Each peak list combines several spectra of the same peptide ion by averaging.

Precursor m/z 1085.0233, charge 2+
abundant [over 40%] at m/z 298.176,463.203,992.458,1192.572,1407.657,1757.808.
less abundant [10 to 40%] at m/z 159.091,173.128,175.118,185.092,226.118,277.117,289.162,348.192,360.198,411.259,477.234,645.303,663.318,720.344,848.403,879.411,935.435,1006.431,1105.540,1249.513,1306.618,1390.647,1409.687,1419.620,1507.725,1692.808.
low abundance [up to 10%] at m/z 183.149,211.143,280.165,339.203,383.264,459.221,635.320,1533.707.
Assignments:
159.091 → Imm-W
173.128 → a_2
175.118 → y_1
277.117 → int. FE
289.162 → y_3
348.192 → b_3
360.198 → y_4
459.221 → b_4-18
463.203 → y_5
477.234 → b_4
635.320 → a_5
645.303 → b_5-18
663.318 → b_5
720.344 → y_8
848.403 → y_9
935.435 → y_10
992.458 → y_11
1105.540 → y_12
1192.572 → y_13
1306.618 → y_14
1390.647 → y_15-17
1407.657 → y_15
1692.808 → y_17
Top candidate: TVFEWVTNSLGSQGTVCAGGR (confident)
Mods: none | Calculated monoisotopic mass: 2168.0321 Da | Backbone bonds with an ion: 15 of 20 | Organism: Escherichia coli

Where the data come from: The biological source of the sample is Escherichia coli. Fragmentation was done with HCD.